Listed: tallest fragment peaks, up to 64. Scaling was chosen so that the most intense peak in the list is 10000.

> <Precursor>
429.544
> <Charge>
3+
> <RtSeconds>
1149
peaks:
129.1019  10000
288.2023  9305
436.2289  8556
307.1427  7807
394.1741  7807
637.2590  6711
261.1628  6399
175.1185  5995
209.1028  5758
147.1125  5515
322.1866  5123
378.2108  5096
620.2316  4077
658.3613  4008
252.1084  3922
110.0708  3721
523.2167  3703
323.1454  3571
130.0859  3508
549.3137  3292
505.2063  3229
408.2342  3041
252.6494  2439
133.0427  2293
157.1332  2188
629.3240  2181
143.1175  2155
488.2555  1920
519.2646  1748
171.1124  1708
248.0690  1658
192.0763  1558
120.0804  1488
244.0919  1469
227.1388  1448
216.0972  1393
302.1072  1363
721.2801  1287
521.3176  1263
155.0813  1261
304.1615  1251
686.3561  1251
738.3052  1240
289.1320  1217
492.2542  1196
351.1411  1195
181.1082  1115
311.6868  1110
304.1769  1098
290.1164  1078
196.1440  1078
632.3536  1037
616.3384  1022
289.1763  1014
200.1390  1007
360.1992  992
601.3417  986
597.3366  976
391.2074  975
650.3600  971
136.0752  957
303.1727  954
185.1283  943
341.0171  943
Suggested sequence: LAHNLTNESC[Carbamidomethyl]K (prob. 99%)
Modified residues: carbamidomethylation on C10 | Molecular formula: C52H87N17O19S | Monoisotopic mass: 1285.6085 Da | Taxon: Homo sapiens | Measured neutral mass: 1285.610 Da
Ions assigned: 110.0708: Imm-H, 129.1019: y1-H2O, 130.0859: y1-NH3, 133.0427: Imm-C(cam), 147.1125: y1, 157.1332: a2, 181.1082: internal-AH-CO, 185.1283: b2, 209.1028: internal-AH, 216.0972: internal-TN, 244.0919: internal-NE, 248.0690: internal-SC[Carbamidomethyl], 252.1084: internal-HN, 289.1320: y2-H2O, 290.1164: y2-NH3, 304.1769: b3-H2O, 307.1427: y2, 322.1866: b3, 323.1454: internal-AHN, 394.1741: y3, 408.2342: a4, 436.2289: b4, 505.2063: y4-H2O, 521.3176: a5, 523.2167: y4, 549.3137: b5, 620.2316: y5-NH3, 632.3536: b6-H2O, 637.2590: y5, 650.3600: b6, 721.2801: y6-NH3, 738.3052: y6

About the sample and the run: Origin (species): Homo sapiens. Sample details: clinical group: histologically normal; time: adult; material: heart; extract: SDS-PAGE gel protein fractionation; method: gel fractionation, LTQ Orbitrap Elite; fraction: 08. Fragmentation was done with HCD.